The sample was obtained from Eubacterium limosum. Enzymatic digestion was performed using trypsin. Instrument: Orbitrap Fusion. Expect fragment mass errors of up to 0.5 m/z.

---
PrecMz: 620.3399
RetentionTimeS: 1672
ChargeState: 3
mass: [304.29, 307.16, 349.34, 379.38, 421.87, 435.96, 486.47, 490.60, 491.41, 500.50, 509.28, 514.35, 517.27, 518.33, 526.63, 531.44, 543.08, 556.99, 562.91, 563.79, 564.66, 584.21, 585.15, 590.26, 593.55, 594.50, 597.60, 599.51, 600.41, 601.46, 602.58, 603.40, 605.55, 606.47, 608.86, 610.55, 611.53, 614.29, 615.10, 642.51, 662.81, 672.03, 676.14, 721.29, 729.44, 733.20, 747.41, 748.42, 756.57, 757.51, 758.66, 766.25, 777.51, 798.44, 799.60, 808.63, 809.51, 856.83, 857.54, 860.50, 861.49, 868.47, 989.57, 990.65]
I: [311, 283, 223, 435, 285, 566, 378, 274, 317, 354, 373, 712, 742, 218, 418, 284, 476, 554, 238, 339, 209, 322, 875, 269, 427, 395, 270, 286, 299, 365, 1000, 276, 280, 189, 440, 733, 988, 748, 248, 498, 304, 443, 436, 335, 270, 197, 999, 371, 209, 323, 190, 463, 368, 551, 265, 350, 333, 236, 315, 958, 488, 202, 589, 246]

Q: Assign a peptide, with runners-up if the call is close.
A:
1. RFPLKDIEIETPIC[Carbamidomethyl]K: 99%

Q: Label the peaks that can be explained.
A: 307.16: y2; 517.27: y4; 747.41: y6; 860.50: y7; 989.57: y8; 304.29: b2; 514.35: b4; 642.51: b5; 757.51: b6; 379.38: b6^2+; 435.96: b7^2+; 500.50: b8^2+; 556.99: b9^2+; 672.03: b11^2+; 421.87: y7-H2O^2+; 600.41: y10-H2O^2+ or y5-H2O; 729.44: y6-H2O or a6; 518.33: y4 M+1; 748.42: y6 M+1; 758.66: b6 M+1; 861.49: y7 M+1; 990.65: y8 M+1

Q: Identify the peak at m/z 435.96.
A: Peak m/z 435.96 -> b7^2+: the first 7 residues (RFPLKDI), charge 2+.

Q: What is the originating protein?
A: Uracil phosphoribosyltransferase (upp, A0AAC9QXS5), residues 47 to 61.

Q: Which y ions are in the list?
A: y2, y4, y6, y7 and y8.

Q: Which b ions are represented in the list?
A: b2, b4, b5, b6, b7, b8, b9 and b11.